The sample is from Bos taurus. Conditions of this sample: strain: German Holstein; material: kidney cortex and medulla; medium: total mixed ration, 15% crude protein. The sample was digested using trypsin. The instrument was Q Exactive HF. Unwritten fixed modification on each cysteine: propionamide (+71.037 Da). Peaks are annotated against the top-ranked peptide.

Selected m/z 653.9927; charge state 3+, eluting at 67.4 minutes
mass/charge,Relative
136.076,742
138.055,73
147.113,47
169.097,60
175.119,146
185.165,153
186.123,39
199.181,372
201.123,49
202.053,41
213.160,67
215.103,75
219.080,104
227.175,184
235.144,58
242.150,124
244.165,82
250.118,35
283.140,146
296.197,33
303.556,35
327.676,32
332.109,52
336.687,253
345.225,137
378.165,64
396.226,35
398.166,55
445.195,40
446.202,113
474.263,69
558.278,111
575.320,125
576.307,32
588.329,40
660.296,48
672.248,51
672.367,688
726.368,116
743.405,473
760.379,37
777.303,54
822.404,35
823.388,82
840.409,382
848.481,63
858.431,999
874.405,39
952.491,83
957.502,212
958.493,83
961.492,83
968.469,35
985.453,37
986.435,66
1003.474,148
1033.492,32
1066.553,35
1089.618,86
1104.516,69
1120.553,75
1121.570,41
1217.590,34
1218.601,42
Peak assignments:
136.08,Imm-Y
169.10,internal-PA
175.12,y1
199.18,a2
201.12,internal-LS
215.10,internal-VD
227.18,b2
283.14,internal-PAN
296.20,b3-18
332.11,internal-SED
336.69,y6^2
345.23,y3
378.17,internal-YVD
398.17,internal-DPAN
445.20,internal-LSED
446.20,internal-PANY
474.26,y4
558.28,b5
575.32,y5
660.30,internal-PANYVD
672.37,y6
726.37,b7
743.41,y7
822.40,b8-18
823.39,b8-17
840.41,b8
858.43,y8
957.50,y9
985.45,b9-18
1003.47,b9
1120.55,y10
Call: LLSEDPANYVDAPTEGIR
Assignment confidence: 0.99
Elemental formula: C85H134N22O31
Intensity explained: 76%
Bonds covered: 12 of 17
Order not fixed by the main ion series: S3-D5, P6-A7, G16-I17